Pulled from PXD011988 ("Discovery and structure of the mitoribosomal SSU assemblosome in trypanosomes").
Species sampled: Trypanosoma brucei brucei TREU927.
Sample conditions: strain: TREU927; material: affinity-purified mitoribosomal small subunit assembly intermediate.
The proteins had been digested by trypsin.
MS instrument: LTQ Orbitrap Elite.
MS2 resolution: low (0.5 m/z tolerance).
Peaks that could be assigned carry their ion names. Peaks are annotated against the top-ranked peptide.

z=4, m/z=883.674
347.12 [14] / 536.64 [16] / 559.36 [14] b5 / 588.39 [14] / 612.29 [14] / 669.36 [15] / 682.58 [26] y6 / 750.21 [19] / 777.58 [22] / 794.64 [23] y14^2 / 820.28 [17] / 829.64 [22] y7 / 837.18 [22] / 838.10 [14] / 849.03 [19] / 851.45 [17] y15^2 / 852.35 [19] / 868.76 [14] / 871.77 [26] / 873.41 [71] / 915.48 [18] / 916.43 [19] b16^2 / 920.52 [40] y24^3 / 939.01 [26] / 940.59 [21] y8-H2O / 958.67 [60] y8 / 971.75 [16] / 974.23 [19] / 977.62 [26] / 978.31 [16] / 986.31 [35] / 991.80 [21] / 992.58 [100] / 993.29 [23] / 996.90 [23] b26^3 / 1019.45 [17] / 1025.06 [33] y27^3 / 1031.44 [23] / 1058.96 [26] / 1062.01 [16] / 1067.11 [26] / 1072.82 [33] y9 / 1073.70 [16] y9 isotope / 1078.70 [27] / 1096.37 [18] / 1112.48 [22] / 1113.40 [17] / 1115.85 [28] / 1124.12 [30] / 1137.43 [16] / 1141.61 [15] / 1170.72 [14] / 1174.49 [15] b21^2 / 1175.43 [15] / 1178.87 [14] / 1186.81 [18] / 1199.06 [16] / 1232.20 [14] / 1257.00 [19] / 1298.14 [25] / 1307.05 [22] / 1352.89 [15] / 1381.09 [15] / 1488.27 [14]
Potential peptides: {"LGEC(cam)VTNFTDTAYIAHLESSVINEFHLALTK with a calcium ion in place of two protons (+37.947 Da); the site is not settled": "40%"}
Precursor neutral mass: 3530.667 Da